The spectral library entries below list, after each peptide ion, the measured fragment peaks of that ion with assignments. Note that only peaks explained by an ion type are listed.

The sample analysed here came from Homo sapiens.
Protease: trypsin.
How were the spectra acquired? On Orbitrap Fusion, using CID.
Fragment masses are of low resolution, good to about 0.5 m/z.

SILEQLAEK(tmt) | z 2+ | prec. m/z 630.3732
376.26 / 100 (y1)
443.22 / 11 (b4)
505.25 / 61 (y2)
530.33 / 32 (y7++)
571.18 / 14 (b5)
576.33 / 77 (y3)
577.21 / 13 (y3 M+1)
621.39 / 75 (precursor-H2O++)
666.34 / 21 (b6-H2O)
684.34 / 44 (b6)
689.37 / 24 (y4)
755.32 / 32 (b7)
756.40 / 18 (b7 M+1)
817.41 / 17 (y5)
866.32 / 11 (b8-H2O)
884.36 / 25 (b8)
946.47 / 13 (y6)
Est. probability: 99%

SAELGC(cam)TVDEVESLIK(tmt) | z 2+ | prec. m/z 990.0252
376.18 / 78 (y1)
489.41 / 36 (y2)
602.33 / 37 (y3)
689.45 / 33 (y4)
818.45 / 68 (y5)
917.54 / 70 (y6)
980.99 / 27 (precursor-H2O++)
1046.32 / 34 (y7)
1062.31 / 27 (b10)
1161.52 / 100 (y8)
1260.81 / 28 (y9)
1361.84 / 47 (y10)
1603.59 / 94 (b15)
Est. probability: 90%

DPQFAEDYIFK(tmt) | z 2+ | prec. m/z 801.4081
376.22 / 51 (y1)
523.30 / 79 (y2)
636.35 / 33 (y3)
688.19 / 31 (b6)
792.50 / 100 (precursor-H2O++)
914.43 / 31 (y5)
966.30 / 19 (b8)
1043.47 / 26 (y6)
1079.48 / 70 (b9)
1114.55 / 53 (y7)
1226.51 / 25 (b10)
1261.54 / 18 (y8)
Est. probability: 99%

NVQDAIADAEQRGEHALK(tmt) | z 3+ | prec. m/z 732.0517
376.20 / 79 (y1)
489.48 / 43 (y2)
580.22 / 35 (y14+++)
661.14 / 73 (y16+++)
694.26 / 23 (b7-H2O or y17+++)
697.42 / 94 (y4)
742.12 / 65 (y11++)
777.83 / 90 (y12++)
818.07 / 31 (b15++)
834.17 / 98 (y13++)
853.50 / 42 (b16++)
869.94 / 82 (y14++)
927.28 / 100 (y15++)
991.40 / 85 (y16++)
Est. probability: 99%

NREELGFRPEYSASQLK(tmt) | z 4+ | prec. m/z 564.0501
245.23 / 4 (y2++)
309.35 / 4 (y3++)
352.72 / 6 (y4++)
376.22 / 100 (y1)
377.22 / 15 (y1 M+1)
489.36 / 45 (y2)
490.32 / 11 (y2 M+1)
511.44 / 25 (b13-H2O+++ or b4-H2O)
589.24 / 34 (b15+++)
615.03 / 5 (b10++)
617.36 / 9 (y3)
618.24 / 3 (y3 M+1)
696.46 / 8 (b11++)
740.06 / 13 (b12++)
775.51 / 50 (y5 or b13++)
819.09 / 17 (b14++)
883.11 / 68 (b15++)
Est. probability: 99%

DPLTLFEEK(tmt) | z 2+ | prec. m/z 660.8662
326.15 / 13 (b3)
376.21 / 100 (y1)
377.17 / 27 (y1 M+1)
409.09 / 25 (b4-H2O)
427.15 / 27 (b4)
489.28 / 13 (y6-H2O++)
505.21 / 65 (y2)
522.24 / 70 (b5-H2O)
540.30 / 37 (b5)
634.28 / 73 (y3)
687.31 / 40 (b6)
781.37 / 77 (y4)
816.23 / 25 (b7)
894.44 / 29 (y5)
945.39 / 21 (b8)
Est. probability: 99%